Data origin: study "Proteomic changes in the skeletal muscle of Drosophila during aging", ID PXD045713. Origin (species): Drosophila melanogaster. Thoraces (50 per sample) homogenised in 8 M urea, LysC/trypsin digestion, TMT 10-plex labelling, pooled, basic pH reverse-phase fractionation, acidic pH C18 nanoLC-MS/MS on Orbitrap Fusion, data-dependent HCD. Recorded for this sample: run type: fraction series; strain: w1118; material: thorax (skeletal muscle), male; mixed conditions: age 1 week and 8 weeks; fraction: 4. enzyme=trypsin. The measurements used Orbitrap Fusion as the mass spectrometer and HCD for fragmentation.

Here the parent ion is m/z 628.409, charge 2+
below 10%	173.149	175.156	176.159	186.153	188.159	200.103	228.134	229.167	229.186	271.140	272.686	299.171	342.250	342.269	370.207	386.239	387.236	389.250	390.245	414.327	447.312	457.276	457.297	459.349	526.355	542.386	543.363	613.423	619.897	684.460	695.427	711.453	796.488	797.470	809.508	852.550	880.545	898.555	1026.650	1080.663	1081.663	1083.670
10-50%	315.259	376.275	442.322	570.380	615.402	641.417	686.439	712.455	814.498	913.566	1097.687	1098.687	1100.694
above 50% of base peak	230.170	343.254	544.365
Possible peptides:
  (tmt)-LVQAAPAK(tmt)	99%
Modified residues: a TMT 6/10/11-plex tag on the N-terminus and a TMT 6/10/11-plex tag on K8
Elemental formula: C52[13C]8H104N12[15N]2O14
Monoisotopic mass: 1254.8066 Da
Cleavages seen: 7 of 7
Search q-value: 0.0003
Source protein: NADH dehydrogenase (Ubiquinone) 13 kDa B subunit (ND-13B, Q9VTB4)
Protein positions: 103-110
Observed mass: 1254.803 Da
What each peak is:
y3 544.365
intact tag 230.170
b1 343.254
b3 570.380
b4 641.417
b5 712.455
b2 442.322
y4 615.402
a1 315.259
y1 376.275
y5 686.439
y7 913.566
y6 814.498
y6-17 797.470
a2 414.327
a4 613.423
a5 684.460
a3 542.386
y2 447.312
internal VQA 299.171
prec-17^2 619.897
b7 880.545
internal VQ 228.134
internal QAA 271.140
y3-18 526.355
internal QA 200.103
a7 852.550
b5-17 695.427
b6 809.508
internal VQAA 370.207